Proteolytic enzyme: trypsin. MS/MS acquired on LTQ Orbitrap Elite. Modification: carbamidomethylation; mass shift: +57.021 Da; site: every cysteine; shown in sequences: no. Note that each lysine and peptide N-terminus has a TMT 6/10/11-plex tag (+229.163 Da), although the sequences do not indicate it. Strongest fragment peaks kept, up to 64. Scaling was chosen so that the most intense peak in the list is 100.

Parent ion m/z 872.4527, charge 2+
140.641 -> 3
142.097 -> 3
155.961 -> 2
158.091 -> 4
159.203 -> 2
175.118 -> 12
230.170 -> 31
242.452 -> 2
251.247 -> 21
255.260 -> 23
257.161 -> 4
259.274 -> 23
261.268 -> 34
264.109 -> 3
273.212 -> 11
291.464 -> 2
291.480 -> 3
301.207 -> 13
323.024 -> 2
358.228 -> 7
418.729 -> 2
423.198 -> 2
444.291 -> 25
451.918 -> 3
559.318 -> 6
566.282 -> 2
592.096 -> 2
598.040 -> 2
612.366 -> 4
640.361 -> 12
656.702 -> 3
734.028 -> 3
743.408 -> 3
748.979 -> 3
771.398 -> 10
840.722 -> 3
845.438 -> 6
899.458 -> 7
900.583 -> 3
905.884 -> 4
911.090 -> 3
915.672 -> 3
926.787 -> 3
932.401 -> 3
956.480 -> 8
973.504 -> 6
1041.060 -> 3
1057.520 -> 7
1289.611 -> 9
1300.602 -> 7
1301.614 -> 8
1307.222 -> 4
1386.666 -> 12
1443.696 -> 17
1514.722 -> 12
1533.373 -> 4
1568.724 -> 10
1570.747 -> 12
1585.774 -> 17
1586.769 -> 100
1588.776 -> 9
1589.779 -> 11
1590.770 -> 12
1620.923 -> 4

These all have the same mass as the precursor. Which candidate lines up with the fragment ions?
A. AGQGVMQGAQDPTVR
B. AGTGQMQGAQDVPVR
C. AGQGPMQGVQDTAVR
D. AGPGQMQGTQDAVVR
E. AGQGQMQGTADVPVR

AGPGQMQGTQDAVVR, candidate D.

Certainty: 99%
Fragment ions: 175.118 = y1, 444.291 = y4, 559.318 = y5, 845.438 = y8, 973.504 = y9, 1289.611 = y12, 1386.666 = y13, 1443.696 = y14, 301.207 = b1, 358.228 = b2, 640.361 = b5, 771.398 = b6, 899.458 = b7, 956.480 = b8, 1057.520 = b9, 1300.602 = b11, 158.091 = y1-NH3, 257.161 = y2-NH3, 273.212 = a1, 612.366 = a5, 743.408 = a6, 230.170 = intact tag, 1301.614 = b11 isotope